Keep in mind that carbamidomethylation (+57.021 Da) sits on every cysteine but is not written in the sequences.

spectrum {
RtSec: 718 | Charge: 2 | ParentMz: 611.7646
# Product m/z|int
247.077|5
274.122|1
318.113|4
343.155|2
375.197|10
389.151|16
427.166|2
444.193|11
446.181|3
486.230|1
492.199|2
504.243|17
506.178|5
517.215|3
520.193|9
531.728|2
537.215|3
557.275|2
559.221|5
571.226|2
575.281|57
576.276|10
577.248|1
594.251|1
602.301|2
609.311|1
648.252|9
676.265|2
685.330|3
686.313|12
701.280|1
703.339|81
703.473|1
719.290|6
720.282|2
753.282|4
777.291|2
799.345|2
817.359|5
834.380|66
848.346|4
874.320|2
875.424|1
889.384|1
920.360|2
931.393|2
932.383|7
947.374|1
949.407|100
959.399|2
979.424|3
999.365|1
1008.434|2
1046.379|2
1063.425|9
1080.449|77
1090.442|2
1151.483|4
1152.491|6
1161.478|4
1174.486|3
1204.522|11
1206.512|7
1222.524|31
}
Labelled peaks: 949.407 y8 | 703.339 y6 | 1080.449 y9 | 834.380 y7 | 575.281 y5 | 1222.524 p | 504.243 y4 | 389.151 b4 | 686.313 y6-NH3 | 375.197 y3 | 1063.425 y9-NH3 | 648.252 b6 | 520.193 b5 | 932.383 y8-NH3 | 719.290 b7 | 506.178 MDMQ internal | 817.359 y7-NH3 | 247.077 MD internal | 1151.483 y10 | 318.113 AMD internal | 685.330 y6-H2O | 531.728 y9-H2O++ | 492.199 a5 | 557.275 y5-H2O | 931.393 y8-H2O | 701.280 b7-H2O | 274.122 b3 | 486.230 y4-H2O
Candidate sequences:
1. AAMDMQAEAER (99%)
Formula: C47H79N15O19S2; Error: +2.3 ppm; Cleavages seen: 8 of 10; Precursor neutral mass: 1221.515 Da; Order not fixed by the main ion series: A9-R11

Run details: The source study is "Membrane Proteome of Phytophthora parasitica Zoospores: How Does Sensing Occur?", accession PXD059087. The sample was sourced from Phytophthora nicotianae. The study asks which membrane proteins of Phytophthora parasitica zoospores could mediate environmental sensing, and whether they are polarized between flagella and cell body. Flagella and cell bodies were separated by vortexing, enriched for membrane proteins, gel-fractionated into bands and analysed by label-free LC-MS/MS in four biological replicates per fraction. Sample conditions: material: zoospore flagella membrane fraction; time: zoospore stage; medium: V8 liquid medium, then 2% water agar for 7 days, zoospores released in water; extract: membrane-enriched (Mem-PER), SDS-PAGE gel band in-gel tryptic digest. Cleavage enzyme: trypsin. Measured on timsTOF Pro.